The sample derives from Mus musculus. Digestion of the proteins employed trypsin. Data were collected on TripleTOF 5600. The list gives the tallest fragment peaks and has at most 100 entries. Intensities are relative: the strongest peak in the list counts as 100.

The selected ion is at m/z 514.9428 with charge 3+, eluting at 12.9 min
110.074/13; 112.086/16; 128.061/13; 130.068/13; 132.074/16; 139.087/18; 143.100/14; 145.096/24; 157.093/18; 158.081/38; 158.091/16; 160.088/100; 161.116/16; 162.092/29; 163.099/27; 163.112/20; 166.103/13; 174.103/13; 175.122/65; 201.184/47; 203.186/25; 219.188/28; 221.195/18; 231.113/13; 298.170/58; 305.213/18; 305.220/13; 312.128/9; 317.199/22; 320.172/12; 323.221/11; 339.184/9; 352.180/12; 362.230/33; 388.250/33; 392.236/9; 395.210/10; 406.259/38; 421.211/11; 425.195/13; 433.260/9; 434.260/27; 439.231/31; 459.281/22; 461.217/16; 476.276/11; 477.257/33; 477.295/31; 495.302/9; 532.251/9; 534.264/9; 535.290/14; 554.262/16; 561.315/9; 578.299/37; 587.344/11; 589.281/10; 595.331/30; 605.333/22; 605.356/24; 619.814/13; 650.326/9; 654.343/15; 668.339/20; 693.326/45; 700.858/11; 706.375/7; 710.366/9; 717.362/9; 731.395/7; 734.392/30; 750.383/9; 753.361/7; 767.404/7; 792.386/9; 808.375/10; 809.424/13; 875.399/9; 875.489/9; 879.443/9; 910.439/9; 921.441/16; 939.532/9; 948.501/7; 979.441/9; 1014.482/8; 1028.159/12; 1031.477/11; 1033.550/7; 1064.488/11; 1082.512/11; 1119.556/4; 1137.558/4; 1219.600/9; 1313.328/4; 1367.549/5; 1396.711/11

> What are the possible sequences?
[iTRAQ8plex]-TAQEVDTYRR [99%]

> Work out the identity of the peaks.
{"imm R-17": 112.086, "y1-17": 158.091, "y1": 175.122, "y4^2": 298.170, "cleaved tag": 305.213, "b1": 406.259, "b2-18": 459.281, "y7-17^2": 461.217, "y3-18": 476.276, "y3-17": 477.257, "b2": 477.295, "y4-17": 578.299, "b3-18": 587.344, "y4": 595.331, "b3": 605.356, "y5-17": 693.326, "y5": 710.366, "b4-17": 717.362, "b4": 734.392, "y6-17": 792.386, "y6": 809.424, "y7-17": 921.441, "b6": 948.501, "y9-18": 1119.556, "y9": 1137.558}